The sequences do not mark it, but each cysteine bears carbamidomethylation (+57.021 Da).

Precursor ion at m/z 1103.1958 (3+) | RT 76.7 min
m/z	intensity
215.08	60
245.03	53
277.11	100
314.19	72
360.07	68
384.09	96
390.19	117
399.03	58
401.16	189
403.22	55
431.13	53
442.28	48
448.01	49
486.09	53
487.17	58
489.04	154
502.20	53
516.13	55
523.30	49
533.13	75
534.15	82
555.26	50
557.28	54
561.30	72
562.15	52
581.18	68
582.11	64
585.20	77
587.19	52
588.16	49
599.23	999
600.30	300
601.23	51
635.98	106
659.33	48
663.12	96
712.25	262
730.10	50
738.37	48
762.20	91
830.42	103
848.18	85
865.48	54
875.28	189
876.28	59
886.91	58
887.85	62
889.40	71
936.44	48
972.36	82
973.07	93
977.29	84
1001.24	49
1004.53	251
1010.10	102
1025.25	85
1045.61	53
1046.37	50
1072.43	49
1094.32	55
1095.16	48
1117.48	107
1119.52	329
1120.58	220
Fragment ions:
599.23	y5+
1119.52	y9+
600.30	y5+ isotope
712.25	y6+
1004.53	y8+
1120.58	y9+ isotope
875.28	y7+
401.16	y3+
635.98	b11++
830.42	b14++
1010.10	b17++
384.09	y3-NH3+
314.19	b3+
889.40	y15++
581.18	y5-H2O+
876.28	y7+ isotope
886.91	b15++
557.28	b6+
502.20	y4+
486.09	b5+
1045.61	b18++
1072.43	b10+
Best match: ALEGDAEWEAK(but)IFELMDAVDEYIPTPER
Match confidence: very likely, 85%
PTMs: butyrylation on K11
Calculated monoisotopic mass: 3306.5642 Da
Precursor mass error: +0.4 ppm
Bond coverage: 17 of 27
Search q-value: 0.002
Protein match: Elongation factor Tu (tuf, P33166)
Protein positions: 179-206
Species: Bacillus subtilis

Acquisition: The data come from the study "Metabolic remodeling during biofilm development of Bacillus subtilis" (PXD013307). This one is from Bacillus subtilis subsp. subtilis NCIB 3610 = ATCC 6051 = DSM 10. Sample details: strain: NCIB 3610; material: pellicle biofilm cells; time: 28 h. Cleavage enzyme: trypsin. Frag. method: HCD. Expect fragment mass errors of up to 0.5 m/z.